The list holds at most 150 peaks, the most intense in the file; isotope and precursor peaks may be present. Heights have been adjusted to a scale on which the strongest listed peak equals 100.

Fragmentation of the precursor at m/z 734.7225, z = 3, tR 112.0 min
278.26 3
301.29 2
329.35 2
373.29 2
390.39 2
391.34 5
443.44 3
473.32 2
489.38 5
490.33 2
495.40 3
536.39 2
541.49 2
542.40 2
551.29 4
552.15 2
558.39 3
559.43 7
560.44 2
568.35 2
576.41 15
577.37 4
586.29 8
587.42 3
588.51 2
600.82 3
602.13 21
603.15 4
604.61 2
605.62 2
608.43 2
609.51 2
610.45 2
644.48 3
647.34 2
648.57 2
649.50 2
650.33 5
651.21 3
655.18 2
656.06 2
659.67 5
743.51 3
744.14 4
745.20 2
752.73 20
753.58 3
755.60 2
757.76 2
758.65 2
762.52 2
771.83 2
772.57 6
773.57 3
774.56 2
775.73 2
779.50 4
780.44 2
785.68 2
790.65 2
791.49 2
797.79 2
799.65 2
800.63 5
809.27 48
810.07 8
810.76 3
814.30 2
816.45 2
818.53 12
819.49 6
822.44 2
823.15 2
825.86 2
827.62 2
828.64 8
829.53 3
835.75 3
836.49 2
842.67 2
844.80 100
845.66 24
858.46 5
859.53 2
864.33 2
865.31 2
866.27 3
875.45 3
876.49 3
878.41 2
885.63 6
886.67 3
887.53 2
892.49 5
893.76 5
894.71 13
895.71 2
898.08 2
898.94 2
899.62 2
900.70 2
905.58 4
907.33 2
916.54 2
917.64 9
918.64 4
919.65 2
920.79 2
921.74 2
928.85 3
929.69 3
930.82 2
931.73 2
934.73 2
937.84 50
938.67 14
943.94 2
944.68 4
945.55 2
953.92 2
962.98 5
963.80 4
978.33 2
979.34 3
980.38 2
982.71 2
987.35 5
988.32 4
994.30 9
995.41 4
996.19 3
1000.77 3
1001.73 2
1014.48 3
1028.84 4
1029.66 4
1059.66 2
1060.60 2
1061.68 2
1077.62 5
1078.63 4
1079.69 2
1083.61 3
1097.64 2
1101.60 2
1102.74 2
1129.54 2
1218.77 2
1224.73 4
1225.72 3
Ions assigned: 278.26 y2, 391.34 y3, 559.43 y5, 772.57 y7, 602.13 y11++, 752.73 y14++, 809.27 y15++, 844.80 y16++, 937.84 y17++, 994.30 y18++, 828.64 b8, 560.44 y5 isotope, 773.57 y7 isotope, 829.53 b8 isotope
Best candidate: GSALK[+58.0055]ALEGDTSEIGRPAIMK - fair, 75%
Precursor neutral mass: 2201.146 Da

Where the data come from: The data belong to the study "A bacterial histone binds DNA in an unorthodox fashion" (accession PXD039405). Sample details: organism: Bdellovibrio bacteriovorus; material: cells; extract: sucrose gradient top fraction (soluble cytosolic proteins); method: LTQ Orbitrap Velos, CID, 120 min stepped gradient. The peptides result from digestion with trypsin. The spectra were recorded with CID fragmentation. Fragments were measured at unit resolution, so match them within 0.5 m/z.